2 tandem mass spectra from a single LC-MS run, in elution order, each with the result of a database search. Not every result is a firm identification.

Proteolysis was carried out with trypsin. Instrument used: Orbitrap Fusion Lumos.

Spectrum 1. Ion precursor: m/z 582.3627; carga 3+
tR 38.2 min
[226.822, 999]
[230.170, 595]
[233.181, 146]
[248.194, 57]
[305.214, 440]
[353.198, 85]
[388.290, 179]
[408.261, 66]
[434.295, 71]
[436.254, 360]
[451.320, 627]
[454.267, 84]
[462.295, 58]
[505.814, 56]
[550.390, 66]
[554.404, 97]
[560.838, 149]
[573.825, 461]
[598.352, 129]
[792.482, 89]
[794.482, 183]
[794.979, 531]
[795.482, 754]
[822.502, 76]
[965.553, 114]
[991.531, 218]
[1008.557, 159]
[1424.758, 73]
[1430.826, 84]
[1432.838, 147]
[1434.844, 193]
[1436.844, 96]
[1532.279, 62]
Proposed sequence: [TMTpro]-K[TMTpro]GESANVK[TMTpro]
P(correct): 90%
Formula: C58[13C]21H136N14[15N]6O22; Mass error: -0.1 ppm; Neutral mass: 1744.066 Da
Labelled peaks:
451.320: y1
305.214: intact tag
598.352: b6 2+
822.502: y5
434.295: y1-NH3
550.390: y2
462.295: b3 2+
505.814: b4 2+

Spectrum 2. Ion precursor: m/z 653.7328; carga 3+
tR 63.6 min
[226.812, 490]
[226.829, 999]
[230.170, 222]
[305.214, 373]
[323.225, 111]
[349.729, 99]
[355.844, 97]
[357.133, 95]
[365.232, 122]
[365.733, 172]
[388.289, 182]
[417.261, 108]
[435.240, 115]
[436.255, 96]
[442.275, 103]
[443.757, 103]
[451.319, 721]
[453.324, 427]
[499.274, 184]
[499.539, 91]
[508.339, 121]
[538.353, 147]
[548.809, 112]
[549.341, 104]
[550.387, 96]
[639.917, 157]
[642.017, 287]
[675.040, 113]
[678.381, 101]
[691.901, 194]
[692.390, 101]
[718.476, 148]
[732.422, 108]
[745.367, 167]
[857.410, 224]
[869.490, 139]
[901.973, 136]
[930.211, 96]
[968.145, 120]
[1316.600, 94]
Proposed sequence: [TMTpro]-LADQHQVIVLSK[TMTpro]
P(correct): 75%
Neutral mass: 1958.177 Da
Labelled peaks:
451.319: y1
305.214: intact tag
499.274: b6 2+
538.353: y2
435.240: b5 2+
548.809: b7 2+
732.422: b4